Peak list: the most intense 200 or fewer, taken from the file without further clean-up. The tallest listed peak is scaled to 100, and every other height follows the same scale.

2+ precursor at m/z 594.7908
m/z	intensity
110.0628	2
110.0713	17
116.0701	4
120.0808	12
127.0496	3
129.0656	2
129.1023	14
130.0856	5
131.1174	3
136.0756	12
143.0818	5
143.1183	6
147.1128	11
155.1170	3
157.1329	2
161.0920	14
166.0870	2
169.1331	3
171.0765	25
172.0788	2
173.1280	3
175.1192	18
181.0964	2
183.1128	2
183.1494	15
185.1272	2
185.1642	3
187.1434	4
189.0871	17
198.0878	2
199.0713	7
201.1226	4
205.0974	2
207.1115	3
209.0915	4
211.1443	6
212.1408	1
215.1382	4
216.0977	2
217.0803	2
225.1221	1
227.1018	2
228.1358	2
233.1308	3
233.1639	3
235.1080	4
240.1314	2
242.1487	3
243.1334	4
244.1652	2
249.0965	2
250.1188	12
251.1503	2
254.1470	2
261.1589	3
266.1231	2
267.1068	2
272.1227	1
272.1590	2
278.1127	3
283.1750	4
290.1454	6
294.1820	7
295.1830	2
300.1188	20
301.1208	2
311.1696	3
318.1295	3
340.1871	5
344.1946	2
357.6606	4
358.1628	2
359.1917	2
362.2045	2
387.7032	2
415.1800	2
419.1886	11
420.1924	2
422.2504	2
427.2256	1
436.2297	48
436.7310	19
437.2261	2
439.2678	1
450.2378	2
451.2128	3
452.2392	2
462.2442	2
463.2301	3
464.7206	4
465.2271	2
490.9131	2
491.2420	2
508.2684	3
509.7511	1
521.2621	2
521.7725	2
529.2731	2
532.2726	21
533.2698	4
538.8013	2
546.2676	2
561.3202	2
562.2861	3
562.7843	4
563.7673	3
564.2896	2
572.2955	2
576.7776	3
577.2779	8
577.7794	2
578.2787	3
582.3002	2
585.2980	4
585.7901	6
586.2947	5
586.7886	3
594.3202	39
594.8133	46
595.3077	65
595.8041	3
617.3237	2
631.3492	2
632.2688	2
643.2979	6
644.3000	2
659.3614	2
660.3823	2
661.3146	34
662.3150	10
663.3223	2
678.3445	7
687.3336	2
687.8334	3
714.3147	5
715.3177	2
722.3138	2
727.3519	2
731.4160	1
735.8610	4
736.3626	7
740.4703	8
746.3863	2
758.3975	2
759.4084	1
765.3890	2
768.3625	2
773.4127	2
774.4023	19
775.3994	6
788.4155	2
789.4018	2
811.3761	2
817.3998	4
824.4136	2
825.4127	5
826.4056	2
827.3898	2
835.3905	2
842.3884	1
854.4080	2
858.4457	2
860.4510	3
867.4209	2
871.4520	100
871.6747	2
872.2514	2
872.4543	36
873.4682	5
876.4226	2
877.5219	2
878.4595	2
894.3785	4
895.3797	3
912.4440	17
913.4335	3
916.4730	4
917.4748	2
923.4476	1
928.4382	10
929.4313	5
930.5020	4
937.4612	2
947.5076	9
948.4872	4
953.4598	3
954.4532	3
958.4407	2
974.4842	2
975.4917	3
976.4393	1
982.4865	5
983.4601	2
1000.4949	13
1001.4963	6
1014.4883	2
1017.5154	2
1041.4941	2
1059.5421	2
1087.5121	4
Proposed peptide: TSEPIEIEDR (confidence 99%)
Modifications: none
Chemical formula: C49H81N13O21
Matched intensity: 44%
Backbone bonds with an ion: 8 of 9
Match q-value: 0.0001
Order not shown by the fragments: T1-S2
Fragment annotation: a2 161.0920, b2-H2O 171.0765, b2-H2O+i 172.0788, y1 175.1192, int(PI-CO) 183.1494, b2 189.0871, int(SE-H2O) 199.0713, int(EP-H2O) 209.0915, int(PI) 211.1443, int(IE-CO) 215.1382, int(SE) 217.0803, int(IE-H2O) 225.1221, int(EP) 227.1018, int(IE) 243.1334, y2 290.1454, b3-H2O 300.1188, b3-H2O+i 301.1208, b3 318.1295, int(EPI) 340.1871, int(IED) 358.1628, y6²⁺ 387.7032, b4 415.1800, y3 419.1886, y3+i 420.1924, y7-H2O²⁺ 427.2256, y7²⁺ 436.2297, y7²⁺+i 436.7310, y4 532.2726, precursor-H2O²⁺ 585.7901, precursor-H2O²⁺+i 586.2947, y5 661.3146, y5+i 662.3150, y5+2i 663.3223, y6 774.4023, y6+i 775.3994, y7 871.4520, y7+i 872.4543, y8-H2O 982.4865, y8-NH3 983.4601, y8 1000.4949, y8+i 1001.4963

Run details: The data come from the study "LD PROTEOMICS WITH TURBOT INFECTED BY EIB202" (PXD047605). Taxon: Scophthalmus maximus. Proteins were proteolysed with trypsin. Instrument: Q Exactive HF; fragmentation: HCD.